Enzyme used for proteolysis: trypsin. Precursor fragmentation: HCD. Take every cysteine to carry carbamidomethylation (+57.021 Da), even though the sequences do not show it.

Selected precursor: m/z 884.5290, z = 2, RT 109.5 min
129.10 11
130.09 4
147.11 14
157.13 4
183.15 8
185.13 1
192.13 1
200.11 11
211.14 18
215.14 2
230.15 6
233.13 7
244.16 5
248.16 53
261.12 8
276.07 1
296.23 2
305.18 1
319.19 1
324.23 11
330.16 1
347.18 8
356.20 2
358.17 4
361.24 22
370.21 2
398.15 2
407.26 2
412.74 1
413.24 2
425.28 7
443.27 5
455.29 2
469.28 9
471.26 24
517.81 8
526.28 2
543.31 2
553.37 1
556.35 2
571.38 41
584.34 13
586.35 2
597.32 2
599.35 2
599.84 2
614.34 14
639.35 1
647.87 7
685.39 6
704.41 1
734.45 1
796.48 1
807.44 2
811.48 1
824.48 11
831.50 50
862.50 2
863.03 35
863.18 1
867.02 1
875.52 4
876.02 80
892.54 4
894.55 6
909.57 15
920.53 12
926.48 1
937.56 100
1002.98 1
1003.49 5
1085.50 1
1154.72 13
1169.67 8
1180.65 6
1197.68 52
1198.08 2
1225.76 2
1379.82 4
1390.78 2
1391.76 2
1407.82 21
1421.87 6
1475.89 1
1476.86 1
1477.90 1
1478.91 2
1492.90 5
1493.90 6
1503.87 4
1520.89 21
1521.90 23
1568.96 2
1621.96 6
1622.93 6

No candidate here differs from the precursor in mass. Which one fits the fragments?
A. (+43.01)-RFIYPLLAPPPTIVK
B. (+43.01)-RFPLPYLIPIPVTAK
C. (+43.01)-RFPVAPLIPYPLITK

C, that is, (+43.01)-RFPVAPLIPYPLITK. Matching the b and y ions to the spectrum gives 7 for A, 7 for B and 27 for C.

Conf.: 0.99
Annotated peaks: 147.11 -> y1, 248.16 -> y2, 361.24 -> y3, 571.38 -> y5, 734.45 -> y6, 831.50 -> y7, 1154.72 -> y10, 1225.76 -> y11, 1421.87 -> y13, 1568.96 -> y14, 200.11 -> b1, 347.18 -> b2, 543.31 -> b4, 614.34 -> b5, 824.48 -> b7, 412.74 -> b7++, 937.56 -> b8, 469.28 -> b8++, 517.81 -> b9++, 1197.68 -> b10, 599.35 -> b10++, 647.87 -> b11++, 1407.82 -> b12, 704.41 -> b12++, 1520.89 -> b13, 1621.96 -> b14, 811.48 -> b14++, 129.10 -> y1-H2O, 130.09 -> y1-NH3, 230.15 -> y2-H2O, 553.37 -> y5-H2O, 330.16 -> b2-NH3, 526.28 -> b4-NH3, 597.32 -> b5-NH3, 807.44 -> b7-NH3, 920.53 -> b8-NH3, 1180.65 -> b10-NH3, 639.35 -> b11-NH3++, 1390.78 -> b12-NH3, 1503.87 -> b13-NH3, 319.19 -> a2, 586.35 -> a5, 796.48 -> a7, 909.57 -> a8, 1379.82 -> a12, 1492.90 -> a13, 875.52 -> parent-H2O++, 876.02 -> parent-NH3++, 183.15 -> internal PL-CO, 211.14 -> internal PL, 215.14 -> internal IT, 233.13 -> internal PY-CO, 261.12 -> internal PY, 324.23 -> internal PLI, 358.17 -> internal PYP, 425.28 -> internal PLIT, 471.26 -> internal IPYP, 584.34 -> internal PLIPY, 685.39 -> internal PYPLIT, 1493.90 -> a13 iso1, 1521.90 -> b13 iso1